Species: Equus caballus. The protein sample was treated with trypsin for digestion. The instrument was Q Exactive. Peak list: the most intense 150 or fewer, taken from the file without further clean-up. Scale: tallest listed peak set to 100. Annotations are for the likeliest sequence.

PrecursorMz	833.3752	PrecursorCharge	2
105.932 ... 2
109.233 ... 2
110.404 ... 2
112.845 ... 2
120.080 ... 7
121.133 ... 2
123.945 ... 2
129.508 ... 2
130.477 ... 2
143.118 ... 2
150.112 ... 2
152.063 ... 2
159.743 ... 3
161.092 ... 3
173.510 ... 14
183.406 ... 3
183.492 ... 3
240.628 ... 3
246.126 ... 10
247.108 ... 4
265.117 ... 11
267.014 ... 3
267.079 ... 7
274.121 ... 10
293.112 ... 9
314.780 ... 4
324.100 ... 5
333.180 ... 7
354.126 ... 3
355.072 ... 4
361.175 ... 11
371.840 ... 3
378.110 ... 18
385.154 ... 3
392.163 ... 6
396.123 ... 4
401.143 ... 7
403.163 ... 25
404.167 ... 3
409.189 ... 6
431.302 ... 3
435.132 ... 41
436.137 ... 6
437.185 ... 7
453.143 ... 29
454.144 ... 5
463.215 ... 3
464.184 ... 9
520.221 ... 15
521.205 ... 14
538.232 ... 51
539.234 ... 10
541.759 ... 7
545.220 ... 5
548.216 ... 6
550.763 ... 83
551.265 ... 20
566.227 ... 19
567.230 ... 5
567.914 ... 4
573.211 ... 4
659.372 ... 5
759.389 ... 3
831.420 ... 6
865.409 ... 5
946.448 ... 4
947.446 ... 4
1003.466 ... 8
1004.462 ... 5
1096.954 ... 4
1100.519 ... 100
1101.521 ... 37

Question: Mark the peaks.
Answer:
- y5, 659.372
- y7 +GD, 831.420
- y8 +D, 946.448
- y9 +G, 1003.466
- y10 +P, 1100.519
- y10²⁺, 550.763
- b2 +EY, 293.112
- b3 +C, 396.123
- b4 +G, 453.143
- b5 +I, 566.227
- y10-H2O²⁺, 541.759
- b3-H2O, 378.110
- b4-H2O, 435.132
- b5-H2O, 548.216
- a2, 265.117
- a5, 538.232
- YC internal, 267.079
- CGI internal, 274.121
- YCG internal, 324.100
- YCGI internal, 437.185
- b4-H2O isotope, 436.137
- b4 isotope, 454.144
- a5 isotope, 539.234
- y10²⁺ isotope, 551.265
- b5 isotope, 567.230
- y8 isotope, 947.446
- y9 isotope, 1004.462
- y10 isotope, 1101.521

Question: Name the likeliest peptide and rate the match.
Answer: EYCGIPGDGDEELLR
Est. probability: 99%

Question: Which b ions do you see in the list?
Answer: b2, b3, b4 and b5.

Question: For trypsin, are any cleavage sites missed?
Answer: Missed cleavages: none.

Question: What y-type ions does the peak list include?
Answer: y5, y7, y8, y9 and y10.

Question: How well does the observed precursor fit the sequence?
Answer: The calculated m/z is 833.3749, so the error is +0.4 ppm.